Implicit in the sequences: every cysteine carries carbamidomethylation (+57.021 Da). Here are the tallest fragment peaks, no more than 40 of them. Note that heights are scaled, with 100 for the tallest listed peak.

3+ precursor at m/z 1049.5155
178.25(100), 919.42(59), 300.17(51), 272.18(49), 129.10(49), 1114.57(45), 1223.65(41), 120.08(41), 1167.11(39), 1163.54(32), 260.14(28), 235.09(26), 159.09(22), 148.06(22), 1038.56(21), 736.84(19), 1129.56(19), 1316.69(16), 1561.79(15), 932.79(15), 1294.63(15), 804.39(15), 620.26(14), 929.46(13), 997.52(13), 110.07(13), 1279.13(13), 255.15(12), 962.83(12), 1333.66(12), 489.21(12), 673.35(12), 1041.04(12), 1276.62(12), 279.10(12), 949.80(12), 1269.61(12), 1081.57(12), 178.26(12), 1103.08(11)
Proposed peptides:
1) WLMKNMDPLNDNIATLLHQSSDKFVSE - firm
Mods: none
Formula: C138H216N36O44S2
Matched intensity: 56%
Cleavages seen: 14 of 26
Source protein: Myosin-9 (MYH9, P35579)
Neutral mass: 3145.525 Da
Order taken from the database: W1-L2, M3-K4, P8-L9, N10-N12, A14-L16, H18-D22, F24-V25
Annotated peaks: 148.06 y1, 235.09 y2, 1163.54 y10, 1276.62 y11, 1561.79 y14, 1114.57 y20 2+, 1294.63 y23 2+, 949.80 y25 3+, 300.17 b2, 673.35 b5, 804.39 b6, 919.42 b7, 1129.56 b9, 736.84 b12 2+, 1269.61 b22 2+, 1333.66 b23 2+, 272.18 a2, 260.14 internal MK, 489.21 internal KNMD, 110.07 Imm-H, 120.08 Imm-F, 159.09 Imm-W

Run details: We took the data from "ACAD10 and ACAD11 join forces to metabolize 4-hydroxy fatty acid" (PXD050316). The sample originates from Homo sapiens. Sample conditions: material: cell lysate affinity pull-down; extract: anti-HA pull-down. The peptides result from digestion with Glu-C. MS/MS on Orbitrap Fusion Lumos, fragmentation by HCD.